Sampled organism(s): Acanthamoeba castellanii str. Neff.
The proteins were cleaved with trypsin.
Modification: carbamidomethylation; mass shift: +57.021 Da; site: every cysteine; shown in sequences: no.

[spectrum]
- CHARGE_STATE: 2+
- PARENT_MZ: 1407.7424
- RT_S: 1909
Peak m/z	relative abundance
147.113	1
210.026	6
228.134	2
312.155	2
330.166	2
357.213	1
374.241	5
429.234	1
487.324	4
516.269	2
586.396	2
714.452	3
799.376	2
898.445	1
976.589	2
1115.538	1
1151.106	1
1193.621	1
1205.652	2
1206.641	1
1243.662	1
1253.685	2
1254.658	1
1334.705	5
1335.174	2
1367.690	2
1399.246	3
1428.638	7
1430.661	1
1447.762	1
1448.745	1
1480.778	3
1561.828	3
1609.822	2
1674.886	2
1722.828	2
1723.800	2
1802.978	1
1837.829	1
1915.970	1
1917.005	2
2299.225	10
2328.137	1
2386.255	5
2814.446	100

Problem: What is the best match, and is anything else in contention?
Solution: VTEVSPADVNKLNIEGGDYVQVINIK [99%]

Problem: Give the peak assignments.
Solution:
147.11 → y1
374.24 → y3
487.32 → y4
586.40 → y5
714.45 → y6
976.59 → y8
1205.65 → y11
1334.71 → y12
1447.76 → y13
1561.83 → y14
1674.89 → y15
1802.98 → y16
2299.23 → y21
2386.26 → y22
1193.62 → y22^2
330.17 → b3
429.23 → b4
516.27 → b5
799.38 → b8
898.45 → b9
1253.69 → b12
1367.69 → b13
1480.78 → b14
1609.82 → b15
2328.14 → b22
357.21 → y3-NH3
312.16 → b3-H2O
1399.25 → precursor-NH3^2

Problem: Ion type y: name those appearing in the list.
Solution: y1, y3, y4, y5, y6, y8, y11, y12, y13, y14, y15, y16, y21 and y22.